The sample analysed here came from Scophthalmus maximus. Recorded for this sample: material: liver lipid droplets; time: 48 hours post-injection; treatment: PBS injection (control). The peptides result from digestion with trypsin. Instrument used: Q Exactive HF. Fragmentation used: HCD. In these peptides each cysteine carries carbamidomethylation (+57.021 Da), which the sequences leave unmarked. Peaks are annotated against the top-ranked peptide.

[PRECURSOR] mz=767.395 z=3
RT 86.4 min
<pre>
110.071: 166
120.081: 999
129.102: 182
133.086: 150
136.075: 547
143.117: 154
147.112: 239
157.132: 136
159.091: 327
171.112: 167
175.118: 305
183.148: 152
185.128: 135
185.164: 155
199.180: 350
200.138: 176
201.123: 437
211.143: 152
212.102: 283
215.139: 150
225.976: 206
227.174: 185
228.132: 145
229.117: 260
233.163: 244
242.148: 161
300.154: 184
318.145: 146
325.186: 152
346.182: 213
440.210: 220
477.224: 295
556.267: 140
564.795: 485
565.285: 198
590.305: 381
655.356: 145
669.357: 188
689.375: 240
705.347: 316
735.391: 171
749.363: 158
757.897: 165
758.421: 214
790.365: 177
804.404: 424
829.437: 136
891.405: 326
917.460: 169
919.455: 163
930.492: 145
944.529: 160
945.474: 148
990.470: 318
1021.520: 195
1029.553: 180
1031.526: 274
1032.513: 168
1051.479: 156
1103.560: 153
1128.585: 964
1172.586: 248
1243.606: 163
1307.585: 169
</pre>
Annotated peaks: imm F 120.081, int. IA-CO 157.132, y1 175.118, int. IP-CO 183.148, int. IA 185.128, int. NI-CO 200.138, a2 201.123, int. IP 211.143, int. PN 212.102, int. NI 228.132, b2 229.117, int. QL 242.148, b3 300.154, int. NIP 325.186, y4 346.182, int. PNID 440.210, y5 477.224, b5 556.267, y11²⁺ 564.795, y6 590.305, b6 669.357, y7 689.375, y8 804.404, b8 945.474, y10 1031.526, y11 1128.585, b10 1172.586
Call: DIAQQLFENIPNIDVIMGGGR
Est. probability: 99%
Monoisotopic mass: 2299.1631 Da
Cleavages seen: 13 of 20
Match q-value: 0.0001
Stretches of unproven order: D1-I2, F7-E8, N9-I10, N12-I13